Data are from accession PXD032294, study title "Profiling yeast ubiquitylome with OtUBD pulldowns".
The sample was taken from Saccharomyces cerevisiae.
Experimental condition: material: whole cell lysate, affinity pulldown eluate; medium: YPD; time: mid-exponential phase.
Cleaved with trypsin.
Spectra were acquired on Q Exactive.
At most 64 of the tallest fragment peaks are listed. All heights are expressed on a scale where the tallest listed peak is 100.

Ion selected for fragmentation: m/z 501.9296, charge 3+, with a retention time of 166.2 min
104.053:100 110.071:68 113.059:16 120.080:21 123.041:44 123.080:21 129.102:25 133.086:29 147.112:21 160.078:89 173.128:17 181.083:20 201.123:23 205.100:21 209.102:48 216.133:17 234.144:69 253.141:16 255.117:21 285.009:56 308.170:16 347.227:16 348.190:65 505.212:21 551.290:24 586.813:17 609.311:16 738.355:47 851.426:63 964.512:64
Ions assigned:
y1 +K 147.112
y2 +S 234.144
y3 +L 347.227
y5 +C(mmts)L 609.311
y6 +E 738.355
y7 +I 851.426
y8 +L 964.512
y9^2+ +H 551.290
y10^2+ +A 586.813
y1-H2O 129.102
y2-H2O 216.133
a2 205.100
int. TV-CO 173.128
int. TV 201.123
int. AH 209.102
int. VAH 308.170
int. LIEC(mmts) 505.212
immonium M 104.053
immonium H 110.071
First choice: MTVAHLIEC(mmts)LLSK
P(correct): 0.99
Chemical formula: C65H114N16O18S3; Theoretical neutral mass: 1502.7659 Da; Precursor mass error: +0.7 ppm; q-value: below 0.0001; Neutral mass: 1502.767 Da; Order taken from the database: M1-V3, C9-L10